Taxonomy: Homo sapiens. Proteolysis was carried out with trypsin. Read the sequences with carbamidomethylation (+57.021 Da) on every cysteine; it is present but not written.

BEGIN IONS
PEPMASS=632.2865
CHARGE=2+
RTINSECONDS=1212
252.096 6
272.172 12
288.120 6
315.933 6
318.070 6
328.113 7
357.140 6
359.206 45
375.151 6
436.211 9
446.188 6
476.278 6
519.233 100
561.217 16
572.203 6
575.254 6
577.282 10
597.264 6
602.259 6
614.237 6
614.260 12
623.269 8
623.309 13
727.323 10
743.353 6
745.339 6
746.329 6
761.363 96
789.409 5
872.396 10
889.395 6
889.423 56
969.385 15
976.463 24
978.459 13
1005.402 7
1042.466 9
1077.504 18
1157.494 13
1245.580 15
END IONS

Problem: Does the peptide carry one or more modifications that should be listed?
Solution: No modification to report.

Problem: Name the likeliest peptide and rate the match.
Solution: {"ADTSQEICSPR": "near certain"}

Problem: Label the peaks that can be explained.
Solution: 519.233 is y4; 761.363 is y6; 889.423 is y7; 359.206 is y3; 976.463 is y8; 1077.504 is y9; 272.172 is y2; 872.396 is y7-NH3; 727.323 is b7-H2O; 436.211 is y7-H2O 2+; 446.188 is TSQE internal; 743.353 is y6-H2O; 375.151 is b4; 288.120 is b3; 745.339 is b7; 357.140 is b4-H2O

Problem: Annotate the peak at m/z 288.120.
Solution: Peak at m/z 288.120, assigned b3: the first 3 residues (ADT), charge 1+.